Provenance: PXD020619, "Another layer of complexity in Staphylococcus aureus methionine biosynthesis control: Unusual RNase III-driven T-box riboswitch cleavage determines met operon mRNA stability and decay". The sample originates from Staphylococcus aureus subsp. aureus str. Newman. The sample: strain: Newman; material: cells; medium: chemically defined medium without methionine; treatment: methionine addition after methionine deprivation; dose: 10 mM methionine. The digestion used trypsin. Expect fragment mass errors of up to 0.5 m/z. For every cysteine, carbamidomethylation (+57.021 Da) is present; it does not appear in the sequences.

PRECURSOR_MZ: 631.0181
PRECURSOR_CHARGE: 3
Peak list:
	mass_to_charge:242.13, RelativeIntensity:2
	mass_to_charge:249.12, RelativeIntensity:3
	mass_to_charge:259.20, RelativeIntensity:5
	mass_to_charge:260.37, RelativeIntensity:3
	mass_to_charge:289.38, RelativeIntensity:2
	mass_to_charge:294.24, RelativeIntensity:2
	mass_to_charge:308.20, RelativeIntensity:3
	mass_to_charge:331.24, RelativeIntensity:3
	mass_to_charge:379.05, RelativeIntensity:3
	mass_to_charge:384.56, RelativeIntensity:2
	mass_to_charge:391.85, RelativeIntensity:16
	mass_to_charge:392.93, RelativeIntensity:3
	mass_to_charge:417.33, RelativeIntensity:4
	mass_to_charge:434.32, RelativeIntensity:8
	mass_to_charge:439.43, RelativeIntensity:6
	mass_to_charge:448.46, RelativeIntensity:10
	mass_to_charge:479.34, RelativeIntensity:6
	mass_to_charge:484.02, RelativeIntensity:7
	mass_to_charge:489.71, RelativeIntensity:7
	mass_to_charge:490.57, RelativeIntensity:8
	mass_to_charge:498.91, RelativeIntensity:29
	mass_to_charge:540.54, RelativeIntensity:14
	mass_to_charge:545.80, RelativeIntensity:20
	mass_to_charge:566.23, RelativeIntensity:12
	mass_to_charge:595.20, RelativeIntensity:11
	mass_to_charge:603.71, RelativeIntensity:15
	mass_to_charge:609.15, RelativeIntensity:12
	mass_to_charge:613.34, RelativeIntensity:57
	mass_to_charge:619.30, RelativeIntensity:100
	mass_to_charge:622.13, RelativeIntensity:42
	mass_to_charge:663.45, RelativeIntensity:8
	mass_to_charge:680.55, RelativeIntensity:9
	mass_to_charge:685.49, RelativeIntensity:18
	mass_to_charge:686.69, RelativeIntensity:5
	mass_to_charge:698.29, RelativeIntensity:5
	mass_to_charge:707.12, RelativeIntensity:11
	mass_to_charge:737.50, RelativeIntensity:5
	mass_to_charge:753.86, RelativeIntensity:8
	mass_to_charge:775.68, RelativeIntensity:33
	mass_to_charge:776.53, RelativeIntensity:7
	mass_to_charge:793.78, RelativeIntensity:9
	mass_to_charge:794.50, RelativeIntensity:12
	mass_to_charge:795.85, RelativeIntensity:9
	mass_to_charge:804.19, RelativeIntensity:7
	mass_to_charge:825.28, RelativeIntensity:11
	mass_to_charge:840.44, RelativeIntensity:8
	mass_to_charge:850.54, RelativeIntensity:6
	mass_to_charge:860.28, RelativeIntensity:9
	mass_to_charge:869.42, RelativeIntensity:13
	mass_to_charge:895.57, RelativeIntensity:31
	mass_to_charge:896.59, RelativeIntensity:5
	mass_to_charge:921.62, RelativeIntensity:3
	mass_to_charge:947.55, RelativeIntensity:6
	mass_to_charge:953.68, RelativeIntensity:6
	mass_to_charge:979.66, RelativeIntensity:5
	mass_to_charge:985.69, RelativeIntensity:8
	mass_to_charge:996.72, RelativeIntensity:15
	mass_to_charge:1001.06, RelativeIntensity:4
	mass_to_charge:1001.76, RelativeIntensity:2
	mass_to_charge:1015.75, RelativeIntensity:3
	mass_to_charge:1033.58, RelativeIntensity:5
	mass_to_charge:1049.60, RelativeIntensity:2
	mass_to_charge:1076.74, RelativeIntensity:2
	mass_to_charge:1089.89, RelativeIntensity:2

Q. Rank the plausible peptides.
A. {"LR(+10.01)EIYPITTNNSPNLK(+8.01)": 0.99}

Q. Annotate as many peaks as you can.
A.
| m/z | ion |
|---|---|
| 391.85 | b6++ |
| 448.46 | y8++ or b7++ |
| 479.34 | y4 |
| 498.91 | y9++ or b8++ |
| 540.54 | b9-H2O++ |
| 566.23 | y5 |
| 595.20 | y11-H2O++ |
| 603.71 | y11++ |
| 680.55 | y6 |
| 685.49 | b5 or y12++ |
| 707.12 | b12++ |
| 794.50 | y7 |
| 860.28 | b15-H2O++ |
| 869.42 | b15++ |
| 895.57 | y8 or b7 |
| 996.72 | b8 or y9 |

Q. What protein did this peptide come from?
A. Staphylococcal tandem lipoprotein (lpl9nm, A0A0H3K710), residues 209 to 224.